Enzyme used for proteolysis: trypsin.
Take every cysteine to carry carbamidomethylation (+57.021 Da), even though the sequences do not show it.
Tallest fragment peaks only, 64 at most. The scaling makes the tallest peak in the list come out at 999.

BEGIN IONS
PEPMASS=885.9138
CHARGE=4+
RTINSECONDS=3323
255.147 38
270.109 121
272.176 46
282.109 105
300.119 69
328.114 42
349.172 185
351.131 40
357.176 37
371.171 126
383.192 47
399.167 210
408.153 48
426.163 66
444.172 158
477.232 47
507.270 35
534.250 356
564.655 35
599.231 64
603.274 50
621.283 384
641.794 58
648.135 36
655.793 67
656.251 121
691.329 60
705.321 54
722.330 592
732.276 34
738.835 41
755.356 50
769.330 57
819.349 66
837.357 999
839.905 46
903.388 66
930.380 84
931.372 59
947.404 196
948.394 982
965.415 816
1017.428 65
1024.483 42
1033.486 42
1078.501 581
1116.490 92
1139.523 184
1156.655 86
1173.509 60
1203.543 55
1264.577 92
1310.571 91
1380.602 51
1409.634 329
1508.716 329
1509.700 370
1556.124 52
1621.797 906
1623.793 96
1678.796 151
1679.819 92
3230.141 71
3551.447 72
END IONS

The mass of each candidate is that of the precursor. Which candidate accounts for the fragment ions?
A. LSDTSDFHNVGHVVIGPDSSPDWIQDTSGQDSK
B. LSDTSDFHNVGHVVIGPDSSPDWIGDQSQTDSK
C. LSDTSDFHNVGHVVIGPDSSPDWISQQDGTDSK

LSDTSDFHNVGHVVIGPDSSPDWIQDTSGQDSK (A).

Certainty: near certain
Interpreted peaks:
y3 349.172
y4 477.232
y5 534.250
y6 621.283
y7 722.330
y8 837.357
y9 965.415
y10 1078.501
y11 1264.577
y13++ 738.835
b8 903.388
b9 1017.428
b10 1116.490
b11 1173.509
b12 1310.571
b12++ 655.793
b13 1409.634
b13++ 705.321
b14 1508.716
b15 1621.797
b16 1678.796
b16++ 839.905
y6-H2O 603.274
y8-H2O 819.349
y9-H2O 947.404
y9-NH3 948.394
b20-NH3++ 1024.483
GPD internal 270.109
PDS-H2O internal 282.109
PDS internal 300.119
IQD internal 357.176
IGPD internal 383.192
PDW internal 399.167
PDSSPD internal 599.231